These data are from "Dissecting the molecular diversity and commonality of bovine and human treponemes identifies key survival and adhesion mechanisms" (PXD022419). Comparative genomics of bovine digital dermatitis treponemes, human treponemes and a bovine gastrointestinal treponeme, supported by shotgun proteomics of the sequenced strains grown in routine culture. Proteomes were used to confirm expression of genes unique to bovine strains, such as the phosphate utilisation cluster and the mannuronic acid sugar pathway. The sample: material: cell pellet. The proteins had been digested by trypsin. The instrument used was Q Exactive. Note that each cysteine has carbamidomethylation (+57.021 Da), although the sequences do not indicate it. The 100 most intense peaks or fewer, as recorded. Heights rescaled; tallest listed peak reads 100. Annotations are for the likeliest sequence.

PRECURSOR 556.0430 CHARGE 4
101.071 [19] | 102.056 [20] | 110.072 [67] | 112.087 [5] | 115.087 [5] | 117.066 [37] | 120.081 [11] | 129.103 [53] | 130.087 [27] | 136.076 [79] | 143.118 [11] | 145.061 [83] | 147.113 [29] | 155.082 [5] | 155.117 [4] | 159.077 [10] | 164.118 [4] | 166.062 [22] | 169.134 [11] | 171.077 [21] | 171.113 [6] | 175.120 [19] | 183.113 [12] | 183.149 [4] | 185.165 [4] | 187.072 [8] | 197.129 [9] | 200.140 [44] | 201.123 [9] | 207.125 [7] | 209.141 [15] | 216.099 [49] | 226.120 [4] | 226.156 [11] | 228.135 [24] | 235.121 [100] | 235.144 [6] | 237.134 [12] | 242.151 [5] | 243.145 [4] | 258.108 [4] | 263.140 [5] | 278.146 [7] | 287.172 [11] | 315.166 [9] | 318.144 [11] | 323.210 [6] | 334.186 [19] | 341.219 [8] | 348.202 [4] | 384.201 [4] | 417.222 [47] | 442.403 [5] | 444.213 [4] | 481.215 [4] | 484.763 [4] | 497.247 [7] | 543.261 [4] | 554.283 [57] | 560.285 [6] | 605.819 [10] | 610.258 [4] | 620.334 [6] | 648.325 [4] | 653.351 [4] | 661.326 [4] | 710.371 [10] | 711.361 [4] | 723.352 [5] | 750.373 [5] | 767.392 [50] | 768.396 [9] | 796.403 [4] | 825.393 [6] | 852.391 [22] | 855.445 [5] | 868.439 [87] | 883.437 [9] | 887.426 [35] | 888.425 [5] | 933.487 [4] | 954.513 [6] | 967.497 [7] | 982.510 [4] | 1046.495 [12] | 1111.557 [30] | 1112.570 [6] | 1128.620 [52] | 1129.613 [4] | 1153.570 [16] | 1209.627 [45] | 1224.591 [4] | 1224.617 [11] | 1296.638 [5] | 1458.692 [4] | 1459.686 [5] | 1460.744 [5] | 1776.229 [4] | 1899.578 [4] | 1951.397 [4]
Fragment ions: 101.071 (imm Q); 102.056 (imm E); 112.087 (imm R-NH3); 129.103 (y1-H2O); 130.087 (y1-NH3); 136.076 (imm Y); 147.113 (y1); 226.120 (b2-NH3); 243.145 (b2); 543.261 (b5-NH3); 560.285 (b5); 620.334 (y12-NH3(2+)); 723.352 (b6); 852.391 (b7); 1128.620 (y11); 1129.613 (y11 isotope)
Matches: {"KNPGYYELQPVSRPAGMSVK": "90%"}
Modified residues: none | Elemental formula: C99H157N27O29S | Matched intensity: 21% | Backbone bonds with an ion: 6 of 19 | Protein: DUF4105 domain-containing protein (FUT82_14445, A0AAE6M931) | Position in protein: 116-135 | Precursor neutral mass: 2220.143 Da | Residues whose order the peaks leave open: K1-N2, P3-Y5, L8-Q9, P10-V19
Probable co-eluting peptide: SGAVIPHVYAAGEVTGGVHGANR [z=4] - 145.061 (b2); 175.120 (y1); 216.099 (b3); 315.166 (b4); 417.222 (y4); 554.283 (y5); 653.351 (y6); 710.371 (y7); 767.392 (y8); 868.439 (y9); 1153.570 (y12); 1224.617 (y13)